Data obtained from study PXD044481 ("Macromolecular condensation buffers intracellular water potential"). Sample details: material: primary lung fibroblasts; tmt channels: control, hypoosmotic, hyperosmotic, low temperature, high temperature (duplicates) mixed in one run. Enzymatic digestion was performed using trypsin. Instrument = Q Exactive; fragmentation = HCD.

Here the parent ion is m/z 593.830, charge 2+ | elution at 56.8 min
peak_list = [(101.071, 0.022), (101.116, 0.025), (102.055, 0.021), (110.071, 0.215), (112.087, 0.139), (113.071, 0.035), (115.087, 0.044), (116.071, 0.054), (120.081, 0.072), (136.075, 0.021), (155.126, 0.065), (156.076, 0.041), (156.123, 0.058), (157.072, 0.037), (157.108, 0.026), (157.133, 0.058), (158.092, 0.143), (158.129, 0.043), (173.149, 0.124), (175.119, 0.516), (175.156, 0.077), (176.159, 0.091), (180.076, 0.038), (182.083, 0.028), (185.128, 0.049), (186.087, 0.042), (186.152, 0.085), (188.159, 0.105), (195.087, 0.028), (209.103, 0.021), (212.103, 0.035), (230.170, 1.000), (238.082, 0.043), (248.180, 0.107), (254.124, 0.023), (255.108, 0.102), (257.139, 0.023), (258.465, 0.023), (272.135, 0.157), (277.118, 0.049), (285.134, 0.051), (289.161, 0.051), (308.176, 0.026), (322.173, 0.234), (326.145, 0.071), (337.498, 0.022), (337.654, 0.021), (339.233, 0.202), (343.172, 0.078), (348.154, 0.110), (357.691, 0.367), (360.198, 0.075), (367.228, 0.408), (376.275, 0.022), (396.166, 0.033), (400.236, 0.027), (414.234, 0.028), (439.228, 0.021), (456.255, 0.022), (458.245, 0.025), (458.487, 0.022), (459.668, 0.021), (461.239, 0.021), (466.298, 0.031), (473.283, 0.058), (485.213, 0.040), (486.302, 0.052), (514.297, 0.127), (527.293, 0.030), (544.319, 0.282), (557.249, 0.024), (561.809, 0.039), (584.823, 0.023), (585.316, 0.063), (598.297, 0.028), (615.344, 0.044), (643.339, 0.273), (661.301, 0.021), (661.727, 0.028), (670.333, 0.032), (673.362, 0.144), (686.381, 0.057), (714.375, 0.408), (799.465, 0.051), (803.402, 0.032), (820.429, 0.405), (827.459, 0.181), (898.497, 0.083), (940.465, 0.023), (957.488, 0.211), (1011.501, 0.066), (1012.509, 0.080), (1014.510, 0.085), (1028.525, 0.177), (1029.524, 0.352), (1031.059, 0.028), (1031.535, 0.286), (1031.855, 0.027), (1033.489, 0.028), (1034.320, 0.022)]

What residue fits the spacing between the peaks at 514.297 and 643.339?
Gap of 129.042 observed, consistent with residue mass 129.043 for glutamate (E).

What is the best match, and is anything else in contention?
{"[+229.1629]-HFEALANR": "near certain, 99%"}

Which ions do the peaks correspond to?
102.055: immonium E | 110.071: immonium H | 112.087: immonium R-NH3 | 120.081: immonium F | 157.108: y1-H2O | 157.133: int(AL-CO) | 158.092: y1-NH3 | 175.119: y1 | 185.128: int(AL) | 186.087: int(AN) | 230.170: cleaved tag | 272.135: y2-NH3 | 277.118: int(FE) | 289.161: y2 | 339.233: a1 | 343.172: y3-NH3 | 348.154: int(FEA) | 357.691: b4++ | 360.198: y3 | 367.228: b1 | 414.234: b5++ | 456.255: y4-NH3 | 461.239: int(FEAL) | 473.283: y4 | 486.302: a2 | 514.297: b2 | 527.293: y5-NH3 | 544.319: y5 | 584.823: p-H2O++ | 585.316: p-NH3++ | 615.344: a3 | 643.339: b3 | 673.362: y6 | 686.381: a4 | 714.375: b4 | 799.465: a5 | 803.402: y7-NH3 | 820.429: y7 | 827.459: b5 | 898.497: b6

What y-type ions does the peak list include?
y1, y2, y3, y4, y5, y6 and y7.

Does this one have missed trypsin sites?
It has none.